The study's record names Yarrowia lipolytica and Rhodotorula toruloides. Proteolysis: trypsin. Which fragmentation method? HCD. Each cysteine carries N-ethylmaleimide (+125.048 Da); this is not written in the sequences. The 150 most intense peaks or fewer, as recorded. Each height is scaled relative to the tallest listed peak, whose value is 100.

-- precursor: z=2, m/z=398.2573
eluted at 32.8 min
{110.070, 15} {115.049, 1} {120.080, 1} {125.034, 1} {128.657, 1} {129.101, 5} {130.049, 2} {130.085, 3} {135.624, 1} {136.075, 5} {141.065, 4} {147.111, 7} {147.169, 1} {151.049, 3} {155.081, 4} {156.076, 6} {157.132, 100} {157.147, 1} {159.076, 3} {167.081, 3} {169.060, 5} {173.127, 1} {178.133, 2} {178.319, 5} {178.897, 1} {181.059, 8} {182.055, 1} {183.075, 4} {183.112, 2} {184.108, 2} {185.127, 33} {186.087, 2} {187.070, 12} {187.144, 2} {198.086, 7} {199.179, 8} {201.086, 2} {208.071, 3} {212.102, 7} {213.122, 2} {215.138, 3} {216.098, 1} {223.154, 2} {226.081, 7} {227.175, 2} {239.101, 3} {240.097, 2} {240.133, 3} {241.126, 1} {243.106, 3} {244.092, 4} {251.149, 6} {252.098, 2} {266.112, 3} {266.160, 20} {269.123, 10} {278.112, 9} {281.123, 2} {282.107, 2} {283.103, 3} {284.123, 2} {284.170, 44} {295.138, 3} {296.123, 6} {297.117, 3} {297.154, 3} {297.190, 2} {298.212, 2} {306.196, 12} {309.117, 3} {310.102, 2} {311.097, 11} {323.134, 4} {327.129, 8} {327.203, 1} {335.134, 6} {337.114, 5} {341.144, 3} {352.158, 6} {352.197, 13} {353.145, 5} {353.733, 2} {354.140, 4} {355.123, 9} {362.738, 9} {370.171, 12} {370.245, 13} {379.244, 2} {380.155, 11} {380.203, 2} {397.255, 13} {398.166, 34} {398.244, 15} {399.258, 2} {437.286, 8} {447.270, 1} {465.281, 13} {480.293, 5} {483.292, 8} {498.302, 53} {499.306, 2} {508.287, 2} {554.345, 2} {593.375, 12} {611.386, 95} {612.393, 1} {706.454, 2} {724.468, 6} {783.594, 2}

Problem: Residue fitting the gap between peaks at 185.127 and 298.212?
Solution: The residue mass of leucine or isoleucine (L/I) is 113.084, which matches the gap of 113.085.

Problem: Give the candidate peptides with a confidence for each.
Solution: ALITIHK - 90%

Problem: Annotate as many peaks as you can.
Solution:
110.070 → Imm-H
129.101 → y1-H2O+
130.085 → y1-NH3+
147.111 → y1+
157.132 → a2+
185.127 → b2+
187.144 → IT-CO internal
199.179 → LI-CO internal
215.138 → IT internal
223.154 → IH-CO internal
227.175 → LI internal
251.149 → IH internal
266.160 → y2-H2O+
284.170 → y2+
297.190 → y5-H2O++
298.212 → b3+
306.196 → y5++
352.197 → TIH internal
353.733 → y6-H2O++
362.738 → y6++
379.244 → y3-H2O+
465.281 → ITIH internal
480.293 → y4-H2O+
498.302 → y4+
499.306 → y4+ M+1
593.375 → y5-H2O+
611.386 → y5+
612.393 → y5+ M+1
706.454 → y6-H2O+
724.468 → y6+

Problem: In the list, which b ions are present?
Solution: b2 and b3.

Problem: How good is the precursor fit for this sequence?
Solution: The calculated m/z is 398.2580, so the error is -1.7 ppm.

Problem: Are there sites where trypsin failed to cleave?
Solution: Missed cleavages: none.

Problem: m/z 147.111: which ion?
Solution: m/z 147.111 corresponds to y1+, i.e. the last residue (K), charge 1+.